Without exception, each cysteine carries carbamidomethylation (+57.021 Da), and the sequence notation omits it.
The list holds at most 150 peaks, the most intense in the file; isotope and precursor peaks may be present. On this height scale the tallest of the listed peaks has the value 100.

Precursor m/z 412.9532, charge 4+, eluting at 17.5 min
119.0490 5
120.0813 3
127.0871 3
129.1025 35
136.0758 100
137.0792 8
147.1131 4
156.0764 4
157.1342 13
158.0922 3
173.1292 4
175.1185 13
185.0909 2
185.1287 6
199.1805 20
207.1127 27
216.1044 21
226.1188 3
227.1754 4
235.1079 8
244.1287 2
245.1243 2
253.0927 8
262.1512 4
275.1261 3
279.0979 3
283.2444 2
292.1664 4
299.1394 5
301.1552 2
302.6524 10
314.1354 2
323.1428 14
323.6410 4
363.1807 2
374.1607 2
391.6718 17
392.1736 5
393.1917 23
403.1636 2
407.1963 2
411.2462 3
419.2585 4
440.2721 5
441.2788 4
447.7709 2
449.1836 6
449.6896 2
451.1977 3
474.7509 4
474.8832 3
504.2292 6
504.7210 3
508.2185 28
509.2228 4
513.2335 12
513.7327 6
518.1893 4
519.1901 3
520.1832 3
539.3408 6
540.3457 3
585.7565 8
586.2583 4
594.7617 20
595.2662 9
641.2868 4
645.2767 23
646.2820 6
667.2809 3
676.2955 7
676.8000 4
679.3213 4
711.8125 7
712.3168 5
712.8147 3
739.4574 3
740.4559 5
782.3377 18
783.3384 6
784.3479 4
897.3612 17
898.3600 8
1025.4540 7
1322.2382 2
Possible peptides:
1) IIAYYKDHHDMSR, 99%
Modified residues: none
Elemental formula: C73H109N21O21S
Monoisotopic mass: 1647.7828 Da
Share of listed intensity explained: 74%
Bonds covered: 11 of 12
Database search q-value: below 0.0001
Protein match: Antigen II/3 (elp, Q05768)
Order taken from the database: none
Assigned peaks: 136.0758 = imm. Y | 508.2185 = y4 | 207.1127 = int(AY-CO) | 645.2767 = y5 | 393.1917 = y3 | 199.1805 = a2 | 594.7617 = y9++ | 782.3377 = y6 | 897.3612 = y7 | 391.6718 = y6++ | 323.1428 = y5++ | 157.1342 = int(IA-CO) | 175.1185 = y1 | 513.2335 = y8++ | 595.2662 = y9++ isotope | 898.3600 = y7 isotope | 585.7565 = y9-H2O++ | 253.0927 = int(DH) | 235.1079 = int(AY) | 137.0792 = imm. Y isotope | 676.2955 = y10++ | 711.8125 = y11++ | 1025.4540 = y8 | 783.3384 = y6 isotope | 504.2292 = y8-H2O++ | 449.1836 = y7++ | 513.7327 = y8++ isotope | 646.2820 = y5 isotope | 185.1287 = int(IA) | 392.1736 = y6++ isotope | 712.3168 = y11++ isotope | 292.1664 = int(YK) | 586.2583 = y9-H2O++ isotope | 262.1512 = y2 | 676.8000 = y10++ isotope | 227.1754 = b2 | 509.2228 = y4 isotope | 323.6410 = y5++ isotope | 784.3479 = y6 2nd isotope | 275.1261 = int(HH) | 474.8832 = y11+++ | 451.1977 = y10+++ | 504.7210 = y8-NH3++ | 158.0922 = y1-NH3 | 712.8147 = y11++ 2nd isotope | 314.1354 = y5-H2O++ | 449.6896 = y7++ isotope | 245.1243 = y2-NH3 | 244.1287 = int(KD)

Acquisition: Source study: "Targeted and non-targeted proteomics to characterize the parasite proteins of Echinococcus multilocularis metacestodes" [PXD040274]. Organism: Echinococcus multilocularis. Recorded for this sample: material: metacestode vesicle tissue; method: nanoLC C18, Q Exactive, data-dependent label-free. Enzyme used for proteolysis: trypsin. These are HCD spectra.